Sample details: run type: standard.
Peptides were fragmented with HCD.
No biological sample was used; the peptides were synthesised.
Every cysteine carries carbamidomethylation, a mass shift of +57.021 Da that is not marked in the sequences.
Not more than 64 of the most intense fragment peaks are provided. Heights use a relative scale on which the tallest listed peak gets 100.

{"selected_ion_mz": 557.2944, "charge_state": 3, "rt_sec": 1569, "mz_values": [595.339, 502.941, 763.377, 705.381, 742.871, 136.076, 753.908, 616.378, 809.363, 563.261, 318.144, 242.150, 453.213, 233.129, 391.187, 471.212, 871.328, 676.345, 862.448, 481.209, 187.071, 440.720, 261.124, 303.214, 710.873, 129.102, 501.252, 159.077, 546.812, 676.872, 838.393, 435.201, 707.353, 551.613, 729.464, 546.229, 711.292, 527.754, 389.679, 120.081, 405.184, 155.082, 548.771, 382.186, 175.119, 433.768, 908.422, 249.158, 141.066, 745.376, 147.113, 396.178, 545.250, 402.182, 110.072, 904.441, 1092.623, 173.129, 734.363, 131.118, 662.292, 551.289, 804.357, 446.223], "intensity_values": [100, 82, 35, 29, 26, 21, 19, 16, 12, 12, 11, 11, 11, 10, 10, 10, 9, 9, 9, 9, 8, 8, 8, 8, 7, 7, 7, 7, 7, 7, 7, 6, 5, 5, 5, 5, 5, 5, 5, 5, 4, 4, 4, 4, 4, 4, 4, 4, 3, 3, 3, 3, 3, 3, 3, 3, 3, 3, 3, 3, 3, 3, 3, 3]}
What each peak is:
110.072	Imm-H
136.076	Imm-Y
155.082	int PG
175.119	y1
233.129	a2
261.124	b2
303.214	y2
318.144	b3
433.768	y7²⁺
453.213	a4
471.212	b8²⁺
481.209	b4
502.941	y13³⁺
527.754	b9²⁺
546.812	y9²⁺
551.289	p-H2O³⁺
595.339	y10²⁺
616.378	y5
676.872	y11²⁺
705.381	y12²⁺
729.464	y6
753.908	y13²⁺
804.357	b7
1092.623	y9
Rank 1: YPGYPPEHIIAEKR - very strong
PTMs: none
Molecular formula: C78H116N20O21
Calculated mass: 1668.8624 Da
Explained intensity: 58%
Residues the ladder does not order: P6-E7, I10-E12